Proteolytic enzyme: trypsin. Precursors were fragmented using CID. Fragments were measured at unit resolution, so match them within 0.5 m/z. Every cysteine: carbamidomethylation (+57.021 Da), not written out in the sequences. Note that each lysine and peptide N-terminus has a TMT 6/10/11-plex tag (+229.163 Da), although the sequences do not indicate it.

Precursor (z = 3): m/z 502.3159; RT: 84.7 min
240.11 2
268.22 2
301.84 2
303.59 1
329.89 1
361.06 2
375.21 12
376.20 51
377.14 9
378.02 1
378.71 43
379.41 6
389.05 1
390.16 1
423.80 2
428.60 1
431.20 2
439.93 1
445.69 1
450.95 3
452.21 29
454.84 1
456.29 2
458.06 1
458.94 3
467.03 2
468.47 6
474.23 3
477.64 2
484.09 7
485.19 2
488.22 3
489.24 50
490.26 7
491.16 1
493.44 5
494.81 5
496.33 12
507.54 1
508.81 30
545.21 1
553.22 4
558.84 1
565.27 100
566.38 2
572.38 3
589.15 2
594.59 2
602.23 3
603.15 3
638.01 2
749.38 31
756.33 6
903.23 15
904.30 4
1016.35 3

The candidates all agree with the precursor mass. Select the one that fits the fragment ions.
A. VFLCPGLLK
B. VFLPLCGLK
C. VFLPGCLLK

Result: A, VFLCPGLLK.

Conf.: 0.99
Peaks accounted for: 301.84 -> y3++ | 375.21 -> b4++ | 376.20 -> y1 | 377.14 -> y1 isotope | 378.71 -> y5++ | 423.80 -> b5++ | 452.21 -> b6++ | 458.94 -> y6++ | 489.24 -> y2 | 490.26 -> y2 isotope | 496.33 -> prec-H2O+++ | 508.81 -> b7++ | 565.27 -> b8++ | 602.23 -> y3 | 749.38 -> b4 | 756.33 -> y5 | 903.23 -> b6 | 904.30 -> b6 isotope | 1016.35 -> b7